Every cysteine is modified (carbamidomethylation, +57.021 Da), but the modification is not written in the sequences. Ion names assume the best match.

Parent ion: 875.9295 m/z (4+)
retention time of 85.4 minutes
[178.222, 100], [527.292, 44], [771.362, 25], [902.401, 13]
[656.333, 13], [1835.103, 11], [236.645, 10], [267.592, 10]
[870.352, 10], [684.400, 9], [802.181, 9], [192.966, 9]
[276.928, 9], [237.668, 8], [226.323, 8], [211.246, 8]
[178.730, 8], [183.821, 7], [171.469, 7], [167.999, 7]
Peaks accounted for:
527.292	y5
656.333	y6
771.362	y7
902.401	y8
Interpretation: EGNDLWVELADANVLKDTALVFGQMDEPPGTR (60%) / none of these (40%)

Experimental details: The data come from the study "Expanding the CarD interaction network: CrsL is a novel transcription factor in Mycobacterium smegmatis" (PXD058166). Sampled organism(s): Mycolicibacterium smegmatis. Recorded for this sample: material: cells; genotype: ApeB-FLAG; treatment: anhydrotetracycline induction; dose: 10 ng/mL anhydrotetracycline; time: stationary phase (24 h); medium: Middlebrook 7H9 with 0.2% glycerol and 0.05% Tween 80; extract: anti-FLAG immunoprecipitation eluate. The protease here was trypsin. MS instrument: Orbitrap Fusion Lumos | fragmentation: HCD.